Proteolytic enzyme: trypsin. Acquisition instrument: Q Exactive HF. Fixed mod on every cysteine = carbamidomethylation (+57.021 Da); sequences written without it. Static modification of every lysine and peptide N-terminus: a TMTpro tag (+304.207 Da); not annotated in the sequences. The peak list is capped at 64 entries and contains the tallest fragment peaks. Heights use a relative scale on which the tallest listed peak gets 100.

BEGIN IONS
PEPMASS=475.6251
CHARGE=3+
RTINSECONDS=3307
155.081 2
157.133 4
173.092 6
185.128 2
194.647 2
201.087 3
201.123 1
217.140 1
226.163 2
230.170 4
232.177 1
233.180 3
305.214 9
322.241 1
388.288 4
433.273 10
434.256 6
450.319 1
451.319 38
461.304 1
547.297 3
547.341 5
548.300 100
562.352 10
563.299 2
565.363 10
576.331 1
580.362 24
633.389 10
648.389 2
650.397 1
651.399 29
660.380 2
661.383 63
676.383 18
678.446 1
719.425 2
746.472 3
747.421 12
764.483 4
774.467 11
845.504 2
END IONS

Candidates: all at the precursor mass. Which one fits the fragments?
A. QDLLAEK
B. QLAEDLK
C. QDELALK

QDLLAEK, option A. b and y ion matches: 10 for A, 3 for B and 4 for C.

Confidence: 95%
Interpreted peaks:
157.133: LA-CO internal
173.092: AE-CO internal
185.128: LA internal
201.087: AE internal
226.163: y1²⁺
305.214: tag ion
433.273: b1
451.319: y1
548.300: b2
562.352: y2-H2O
580.362: y2
633.389: a3
651.399: y3
661.383: b3
746.472: y4-H2O
764.483: y4
774.467: b4
845.504: b5